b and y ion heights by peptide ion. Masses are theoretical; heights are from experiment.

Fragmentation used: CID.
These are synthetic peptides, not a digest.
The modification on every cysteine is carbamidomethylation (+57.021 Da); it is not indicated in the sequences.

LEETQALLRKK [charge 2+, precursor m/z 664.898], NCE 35
243.134 (0.20) = b2
275.208 (0.06) = y2
364.761 (0.01) = y6 2+
372.177 (0.10) = b3
428.790 (0.03) = y7 2+
431.309 (0.30) = y3
473.224 (0.07) = b4
479.314 (0.38) = y8 2+
543.835 (0.48) = y9 2+
544.393 (0.60) = y4
591.846 (0.15) = b10 2+
601.283 (1.00) = b5
608.356 (0.26) = y10 2+
657.477 (0.35) = y5
672.320 (0.03) = b6
728.514 (0.58) = y6
785.404 (0.07) = b7
856.573 (0.27) = y7
898.488 (0.05) = b8
957.620 (0.25) = y8
1054.589 (0.30) = b9
1086.663 (0.17) = y9
1182.684 (0.40) = b10

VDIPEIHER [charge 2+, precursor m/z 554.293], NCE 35
175.119 (0.01) = y1
215.103 (0.02) = b2
304.162 (0.02) = y2
328.187 (0.04) = b3
390.704 (0.44) = y6 2+
441.220 (0.06) = y3
447.246 (1.00) = y7 2+
504.759 (0.03) = y8 2+
683.347 (0.05) = y5
780.400 (0.59) = y6
804.425 (0.01) = b7
893.484 (0.02) = y7
933.468 (0.01) = b8

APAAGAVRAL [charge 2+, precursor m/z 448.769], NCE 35
169.097 (0.20) = b2
203.139 (0.02) = y2
240.134 (0.31) = b3
311.171 (0.30) = b4
347.703 (0.09) = b8 2+
359.240 (0.11) = y3
364.724 (0.04) = y8 2+
368.193 (0.09) = b5
383.222 (0.16) = b9 2+
413.251 (1.00) = y9 2+
439.230 (0.13) = b6
458.309 (0.22) = y4
529.346 (0.17) = y5
538.298 (0.05) = b7
586.367 (0.94) = y6
657.404 (0.43) = y7
694.399 (0.04) = b8
728.441 (0.42) = y8
765.437 (0.02) = b9

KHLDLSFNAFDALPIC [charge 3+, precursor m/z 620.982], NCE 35
179.048 (0.03) = y1
292.133 (0.01) = y2
389.185 (0.29) = y3
513.772 (0.03) = b9 2+
587.306 (0.03) = b10 2+
644.820 (0.02) = b11 2+
680.338 (0.07) = b12 2+
736.880 (0.93) = b13 2+
785.407 (0.07) = b14 2+
835.402 (0.01) = y7
841.949 (1.00) = b15 2+

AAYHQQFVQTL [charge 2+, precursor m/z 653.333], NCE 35
233.150 (0.11) = y2
361.208 (0.14) = y3
443.204 (0.03) = b4
460.277 (0.04) = y4
473.233 (0.03) = b8 2+
537.262 (0.17) = b9 2+
571.262 (0.07) = b5
582.296 (0.03) = y9 2+
587.786 (1.00) = b10 2+
607.345 (0.06) = y5
617.814 (0.02) = y10 2+
699.321 (0.09) = b6
735.404 (0.02) = y6
846.389 (0.17) = b7
945.458 (0.60) = b8
1073.516 (0.41) = b9
1174.564 (0.02) = b10